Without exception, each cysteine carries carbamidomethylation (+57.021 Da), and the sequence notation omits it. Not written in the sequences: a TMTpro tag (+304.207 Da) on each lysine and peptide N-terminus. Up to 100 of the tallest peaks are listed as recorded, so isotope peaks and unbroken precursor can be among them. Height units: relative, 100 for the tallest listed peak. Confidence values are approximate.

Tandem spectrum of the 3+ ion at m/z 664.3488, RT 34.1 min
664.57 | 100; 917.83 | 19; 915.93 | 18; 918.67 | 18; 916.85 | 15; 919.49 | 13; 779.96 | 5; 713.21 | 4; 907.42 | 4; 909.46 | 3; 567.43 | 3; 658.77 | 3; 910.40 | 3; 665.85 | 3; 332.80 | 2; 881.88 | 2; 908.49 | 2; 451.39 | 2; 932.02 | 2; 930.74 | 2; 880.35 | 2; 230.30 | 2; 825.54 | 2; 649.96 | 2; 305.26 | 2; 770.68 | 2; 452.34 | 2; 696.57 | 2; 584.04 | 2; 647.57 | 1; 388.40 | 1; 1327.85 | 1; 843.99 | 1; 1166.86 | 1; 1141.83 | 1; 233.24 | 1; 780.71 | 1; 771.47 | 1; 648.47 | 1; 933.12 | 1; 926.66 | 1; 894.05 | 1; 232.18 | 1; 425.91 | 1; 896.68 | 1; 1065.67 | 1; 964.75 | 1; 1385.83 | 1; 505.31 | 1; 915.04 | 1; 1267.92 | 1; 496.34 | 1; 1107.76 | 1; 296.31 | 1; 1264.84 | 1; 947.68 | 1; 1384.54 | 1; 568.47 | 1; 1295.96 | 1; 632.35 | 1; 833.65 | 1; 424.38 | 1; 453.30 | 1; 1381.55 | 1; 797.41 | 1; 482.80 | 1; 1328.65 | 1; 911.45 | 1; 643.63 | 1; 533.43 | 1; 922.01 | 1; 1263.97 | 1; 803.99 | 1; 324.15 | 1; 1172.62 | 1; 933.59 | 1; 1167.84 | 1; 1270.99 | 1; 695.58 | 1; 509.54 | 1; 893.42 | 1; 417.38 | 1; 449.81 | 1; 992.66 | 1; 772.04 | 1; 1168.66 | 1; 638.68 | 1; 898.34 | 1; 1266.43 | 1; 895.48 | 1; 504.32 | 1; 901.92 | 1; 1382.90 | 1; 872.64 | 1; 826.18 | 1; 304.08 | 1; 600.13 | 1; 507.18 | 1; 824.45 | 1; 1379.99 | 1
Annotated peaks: y3^2 = 332.80, a1 = 424.38, y5^2 = 425.91, y1 = 451.39, y6^2 = 482.80, b6-H2O^2 = 505.31, b2 = 567.43, b2 isotope = 568.47, y8^2 = 584.04, y3-NH3 = 647.57, precursor-H2O^3 = 658.77, b3 = 696.57, y10^2 = 713.21, y11^2 = 770.68, b4 = 825.54, y5-NH3 = 833.65, b5 = 926.66, y6 = 964.75, y7 = 1065.67, b7 = 1141.83, y8 = 1166.86, y8 isotope = 1167.84, y9 = 1295.96, b9 = 1327.85, b10 = 1384.54
Suggested sequence: FDEETTNGEGRK [0.99]
Elemental formula: C72[13C]14H137N19[15N]4O30 | Precursor error: -0.4 ppm | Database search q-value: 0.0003 | Order not fixed by the main ion series: G8-E9

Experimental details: In terms of species, the sample is from Mus musculus. Sample details: material: cerebellum; tmt mix: wild type and Fmr1 knockout. Digestion: trypsin. Instrument = Orbitrap Eclipse; fragmentation = HCD. Fragment masses are of low resolution, good to about 0.5 m/z.